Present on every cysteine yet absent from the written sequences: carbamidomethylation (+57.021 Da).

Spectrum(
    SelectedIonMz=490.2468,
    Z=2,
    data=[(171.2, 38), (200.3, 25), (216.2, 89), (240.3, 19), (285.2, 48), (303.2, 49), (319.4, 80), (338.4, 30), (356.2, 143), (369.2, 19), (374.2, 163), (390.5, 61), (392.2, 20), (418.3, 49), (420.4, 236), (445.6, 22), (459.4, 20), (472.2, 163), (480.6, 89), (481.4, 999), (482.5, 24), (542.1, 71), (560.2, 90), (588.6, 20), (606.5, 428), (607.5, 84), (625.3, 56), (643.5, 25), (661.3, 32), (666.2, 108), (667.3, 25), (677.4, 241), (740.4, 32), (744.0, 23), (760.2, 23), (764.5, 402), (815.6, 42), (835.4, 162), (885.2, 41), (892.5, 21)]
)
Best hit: SGASAWTTAK
Estimated confidence: almost certain, 99%
Modifications: none
Precursor error: +2.0 ppm
Intensity explained: 79%
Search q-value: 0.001
Neutral mass: 978.479 Da
Residues whose order the peaks leave open: T8-K10
Identified fragments: 200.3 is y2-H2O; 216.2 is b3; 285.2 is b4-H2O; 303.2 is b4; 319.4 is y3; 356.2 is b5-H2O; 374.2 is b5; 418.3 is y8++; 420.4 is y4; 481.4 is precursor-H2O++; 560.2 is b6; 606.5 is y5; 607.5 is y5 isotope; 643.5 is b7-H2O; 661.3 is b7; 677.4 is y6; 764.5 is y7; 815.6 is b9-H2O; 835.4 is y8; 892.5 is y9

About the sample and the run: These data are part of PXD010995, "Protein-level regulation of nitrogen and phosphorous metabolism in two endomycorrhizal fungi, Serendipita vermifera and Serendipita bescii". Sampled organism(s): Serendipita vermifera MAFF 305830. Recorded for this sample: method: 2D LC-MS/MS, LTQ Orbitrap. enzyme=trypsin. Fragment masses are of low resolution, good to about 0.5 m/z.